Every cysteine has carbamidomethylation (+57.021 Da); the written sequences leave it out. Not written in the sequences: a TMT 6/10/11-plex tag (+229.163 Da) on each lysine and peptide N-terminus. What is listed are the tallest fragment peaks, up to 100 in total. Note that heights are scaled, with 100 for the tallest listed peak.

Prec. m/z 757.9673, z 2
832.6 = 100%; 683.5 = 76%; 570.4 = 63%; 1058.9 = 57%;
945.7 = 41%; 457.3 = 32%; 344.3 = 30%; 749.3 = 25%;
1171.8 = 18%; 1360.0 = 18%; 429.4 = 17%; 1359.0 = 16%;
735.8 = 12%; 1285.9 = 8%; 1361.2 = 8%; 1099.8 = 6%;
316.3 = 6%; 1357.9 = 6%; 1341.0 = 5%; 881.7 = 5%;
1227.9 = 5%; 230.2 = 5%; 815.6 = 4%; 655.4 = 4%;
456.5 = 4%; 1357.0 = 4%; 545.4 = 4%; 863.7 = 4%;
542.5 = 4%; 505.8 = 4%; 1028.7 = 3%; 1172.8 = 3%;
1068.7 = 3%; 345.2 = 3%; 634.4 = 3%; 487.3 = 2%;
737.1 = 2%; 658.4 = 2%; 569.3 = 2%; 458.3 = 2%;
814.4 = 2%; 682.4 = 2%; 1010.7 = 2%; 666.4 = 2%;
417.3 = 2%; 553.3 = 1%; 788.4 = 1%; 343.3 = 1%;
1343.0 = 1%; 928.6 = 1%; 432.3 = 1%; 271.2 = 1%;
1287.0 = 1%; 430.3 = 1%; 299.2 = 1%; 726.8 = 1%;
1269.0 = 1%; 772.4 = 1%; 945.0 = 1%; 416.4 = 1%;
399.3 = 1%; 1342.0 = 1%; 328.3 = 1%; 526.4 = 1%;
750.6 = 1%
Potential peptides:
1. NILLPTFAQLR | almost certain, 99%
PTMs: only the fixed ones
Formula: C68[13C]4H120N17[15N]O17
Explained intensity: 80%
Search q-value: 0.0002
Protein match: Trehalase (PAPYR_6111, A0ABQ8UFV5)
Residues whose order the peaks leave open: P5-T6
Annotated peaks: a1 = 316.3 | b1 = 344.3 | y3 = 416.4 | a2 = 429.4 | b2 = 457.3 | b2 iso1 = 458.3 | y4 = 487.3 | a3 = 542.5 | b3 = 570.4 | y5 = 634.4 | a4 = 655.4 | b4 = 683.5 | p-H2O 2+ = 749.3 | y7-NH3 = 815.6 | y7 = 832.6 | b6-H2O = 863.7 | b6 = 881.7 | y8 = 945.7 | b7 = 1028.7 | y9 = 1058.9 | b8 = 1099.8 | y10 = 1171.8 | y10 iso1 = 1172.8 | b9 = 1227.9 | b10 = 1341.0 | b10 iso1 = 1342.0

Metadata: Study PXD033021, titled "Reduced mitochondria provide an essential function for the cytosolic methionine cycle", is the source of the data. Derived from Paratrimastix pyriformis. The protein sample was treated with trypsin for digestion. Data were collected with CID fragmentation on Orbitrap Fusion. Expect fragment mass errors of up to 0.5 m/z.